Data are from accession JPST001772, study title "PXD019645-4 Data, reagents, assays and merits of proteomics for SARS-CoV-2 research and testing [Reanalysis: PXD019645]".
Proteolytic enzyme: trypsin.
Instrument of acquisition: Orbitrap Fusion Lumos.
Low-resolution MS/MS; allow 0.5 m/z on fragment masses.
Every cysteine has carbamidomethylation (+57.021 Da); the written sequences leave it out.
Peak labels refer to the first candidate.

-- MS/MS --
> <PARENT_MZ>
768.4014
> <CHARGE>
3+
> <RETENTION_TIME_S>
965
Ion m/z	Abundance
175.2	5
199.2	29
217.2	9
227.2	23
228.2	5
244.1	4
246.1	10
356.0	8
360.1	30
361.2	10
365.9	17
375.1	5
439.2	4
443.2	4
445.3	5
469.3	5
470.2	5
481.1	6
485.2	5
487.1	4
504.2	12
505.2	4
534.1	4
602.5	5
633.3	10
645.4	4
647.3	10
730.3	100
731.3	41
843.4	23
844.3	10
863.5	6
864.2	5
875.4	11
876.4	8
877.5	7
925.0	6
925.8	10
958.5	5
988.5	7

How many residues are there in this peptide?
A total of 19 residues.

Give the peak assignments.
730.3 (y6) | 731.3 (y6 13C) | 199.2 (a2) | 227.2 (b2) | 843.4 (y7) | 365.9 (y6²⁺) | 504.2 (y4) | 246.1 (y2) | 633.3 (y5) | 844.3 (y7 13C) | 988.5 (b8) | 925.0 (y15²⁺) | 375.1 (y3) | 175.2 (y1) | 958.5 (y8) | 505.2 (y4 13C)

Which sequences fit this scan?
1. ILLDTRFELPFDIPEEEAR	0.99

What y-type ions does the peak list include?
y1, y2, y3, y4, y5, y6, y7, y8 and y15.

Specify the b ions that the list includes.
b2 and b8.

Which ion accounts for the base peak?
The peak at m/z 730.3 belongs to y6, i.e. the last 6 residues (PEEEAR), charge 1+.